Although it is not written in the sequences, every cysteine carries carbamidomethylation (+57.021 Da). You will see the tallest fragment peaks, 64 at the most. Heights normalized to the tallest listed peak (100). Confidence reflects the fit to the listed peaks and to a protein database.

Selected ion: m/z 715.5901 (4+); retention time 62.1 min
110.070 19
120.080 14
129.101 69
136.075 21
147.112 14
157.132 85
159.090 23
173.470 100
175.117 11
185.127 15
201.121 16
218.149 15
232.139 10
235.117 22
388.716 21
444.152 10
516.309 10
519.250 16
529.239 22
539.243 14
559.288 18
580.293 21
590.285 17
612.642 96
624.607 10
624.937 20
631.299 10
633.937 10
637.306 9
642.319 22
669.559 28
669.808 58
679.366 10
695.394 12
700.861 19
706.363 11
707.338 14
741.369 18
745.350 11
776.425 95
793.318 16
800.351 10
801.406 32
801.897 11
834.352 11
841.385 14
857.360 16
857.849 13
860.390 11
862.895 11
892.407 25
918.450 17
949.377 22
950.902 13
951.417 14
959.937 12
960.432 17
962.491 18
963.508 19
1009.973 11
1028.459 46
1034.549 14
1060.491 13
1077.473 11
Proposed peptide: AIPGCELTVGHDTECEKWPYAQVAK
Certainty: 0.90
PTMs: only the fixed ones; Molecular formula: C125H191N33O40S2; Monoisotopic mass: 2858.3368 Da; Precursor mass error: -1.9 ppm; Bonds covered: 8 of 24; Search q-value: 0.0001; Measured neutral mass: 2858.331 Da
Ion assignments: y1 at 147.112, y2 at 218.149, y5 at 516.309, y6 at 679.366, y7 at 776.425, y7 2+ at 388.716, y14 2+ at 862.895, y16 2+ at 959.937, y23 3+ at 892.407, y23 4+ at 669.559, b2 at 185.127, y1-H2O at 129.101, y2-NH3 at 201.121, y16-NH3 2+ at 951.417, a2 at 157.132, int. PGCE at 444.152, imm. H at 110.070, imm. Y at 136.075, imm. W at 159.090, y23 4+ isotope at 669.808, y16 2+ isotope at 960.432

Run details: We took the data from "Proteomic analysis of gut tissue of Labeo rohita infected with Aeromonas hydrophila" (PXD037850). Sample organism: Labeo rohita. The protein sample was treated with trypsin for digestion. Spectra from Orbitrap Fusion, fragmentation method HCD.